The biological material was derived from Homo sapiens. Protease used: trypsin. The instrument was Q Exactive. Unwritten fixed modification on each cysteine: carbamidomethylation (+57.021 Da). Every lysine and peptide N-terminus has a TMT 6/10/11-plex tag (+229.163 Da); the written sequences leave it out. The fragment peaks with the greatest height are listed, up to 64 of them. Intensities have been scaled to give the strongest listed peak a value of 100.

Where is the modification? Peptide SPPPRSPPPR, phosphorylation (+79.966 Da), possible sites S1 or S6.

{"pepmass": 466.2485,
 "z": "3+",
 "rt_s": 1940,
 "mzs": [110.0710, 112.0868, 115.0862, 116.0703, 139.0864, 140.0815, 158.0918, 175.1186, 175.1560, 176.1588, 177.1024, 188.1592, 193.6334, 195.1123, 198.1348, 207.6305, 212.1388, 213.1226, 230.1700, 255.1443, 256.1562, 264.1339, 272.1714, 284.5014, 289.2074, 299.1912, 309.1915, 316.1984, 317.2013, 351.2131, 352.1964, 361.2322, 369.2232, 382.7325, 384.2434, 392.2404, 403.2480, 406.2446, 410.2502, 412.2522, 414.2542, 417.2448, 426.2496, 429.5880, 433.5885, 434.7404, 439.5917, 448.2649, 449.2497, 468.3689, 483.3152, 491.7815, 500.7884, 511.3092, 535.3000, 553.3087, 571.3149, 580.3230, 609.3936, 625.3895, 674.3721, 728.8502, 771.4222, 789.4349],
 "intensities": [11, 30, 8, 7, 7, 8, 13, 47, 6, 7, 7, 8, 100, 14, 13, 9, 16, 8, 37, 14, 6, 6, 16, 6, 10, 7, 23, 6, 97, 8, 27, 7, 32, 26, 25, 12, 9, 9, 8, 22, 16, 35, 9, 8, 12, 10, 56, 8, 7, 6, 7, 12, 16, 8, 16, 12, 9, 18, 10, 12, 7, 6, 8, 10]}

S6 carries the modification: SPPPRS(ph)PPPR. When tested against b1 at 317.2013, b5++ at 382.7325 and b2 at 414.2542, the placement at S6 holds and the placement at S1 does not.

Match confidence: almost certain
Explained peaks:
112.0868 → Imm-R-NH3
158.0918 → y1-NH3
175.1186 → y1
230.1700 → tag ion
255.1443 → y2-NH3
272.1714 → y2
289.2074 → a1
317.2013 → b1
351.2131 → y3-H2O
352.1964 → y3-NH3
369.2232 → y3
382.7325 → b5++
414.2542 → b2
417.2448 → b6-H3PO4++
433.5885 → p-H3PO4+++
448.2649 → y4-H2O
449.2497 → y4-NH3
483.3152 → a3
491.7815 → y9-H3PO4++
511.3092 → b3
535.3000 → y5-H3PO4